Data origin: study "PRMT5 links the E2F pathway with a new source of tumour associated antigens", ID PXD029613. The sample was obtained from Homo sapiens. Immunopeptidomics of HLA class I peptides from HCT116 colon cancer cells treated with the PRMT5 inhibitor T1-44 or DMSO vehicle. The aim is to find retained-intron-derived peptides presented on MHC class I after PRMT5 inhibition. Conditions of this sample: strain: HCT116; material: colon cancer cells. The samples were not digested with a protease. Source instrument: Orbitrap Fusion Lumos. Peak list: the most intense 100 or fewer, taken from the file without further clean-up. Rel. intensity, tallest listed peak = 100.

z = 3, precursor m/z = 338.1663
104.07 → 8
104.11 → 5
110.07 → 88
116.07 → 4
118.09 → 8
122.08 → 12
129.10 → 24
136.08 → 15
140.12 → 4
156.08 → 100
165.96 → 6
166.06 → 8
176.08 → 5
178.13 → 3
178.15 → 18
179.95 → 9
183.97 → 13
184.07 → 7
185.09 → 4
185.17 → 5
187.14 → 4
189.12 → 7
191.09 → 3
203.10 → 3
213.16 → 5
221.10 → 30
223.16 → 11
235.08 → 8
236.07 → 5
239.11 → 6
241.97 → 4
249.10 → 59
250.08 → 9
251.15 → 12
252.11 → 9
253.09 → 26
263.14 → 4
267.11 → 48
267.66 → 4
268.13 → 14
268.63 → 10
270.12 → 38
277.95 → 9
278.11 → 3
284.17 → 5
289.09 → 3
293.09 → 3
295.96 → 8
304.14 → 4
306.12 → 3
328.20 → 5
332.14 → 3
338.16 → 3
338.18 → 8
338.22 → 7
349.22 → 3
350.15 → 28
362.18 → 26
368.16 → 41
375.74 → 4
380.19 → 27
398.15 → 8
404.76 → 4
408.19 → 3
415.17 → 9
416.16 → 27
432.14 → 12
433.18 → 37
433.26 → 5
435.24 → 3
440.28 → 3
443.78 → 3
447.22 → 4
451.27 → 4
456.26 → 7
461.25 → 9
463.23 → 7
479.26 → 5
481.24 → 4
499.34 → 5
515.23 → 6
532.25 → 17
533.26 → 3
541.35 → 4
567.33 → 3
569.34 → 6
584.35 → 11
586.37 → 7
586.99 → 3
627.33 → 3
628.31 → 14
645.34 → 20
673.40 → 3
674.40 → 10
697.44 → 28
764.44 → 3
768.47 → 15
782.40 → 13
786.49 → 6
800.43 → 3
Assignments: 110.07 imm. H; 136.08 imm. Y; 156.08 y1; 185.17 LV-CO internal; 203.10 a2; 213.16 LV internal; 223.16 HL-CO internal; 239.11 EH-CO internal; 249.10 EH-H2O internal; 251.15 HL internal; 252.11 y2-H2O; 253.09 y2-NH3; 263.14 VY internal; 267.11 EH internal; 270.12 y2; 278.11 YN internal; 350.15 b3-H2O; 362.18 EHL-H2O internal; 368.16 b3; 380.19 EHL internal; 415.17 y3-H2O; 416.16 y3-NH3; 433.18 y3; 447.22 y7-H2O++; 463.23 b4-H2O; 479.26 EHLV internal; 481.24 b4; 515.23 y4-NH3; 532.25 y4; 533.26 y4 iso1; 628.31 y5-NH3; 645.34 y5; 782.40 y6
Top hit: TEHLVYNH, 99%
Modified residues: none
Formula: C45H65N13O14
Calculated monoisotopic mass: 1011.4774 Da
Share of listed intensity explained: 60%
Bond coverage: 6 of 7
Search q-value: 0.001
Source protein: Kunitz-type protease inhibitor 1 (SPINT1, O43278)
Residues: 517-524
Neutral mass: 1011.477 Da
Order taken from the database: T1-E2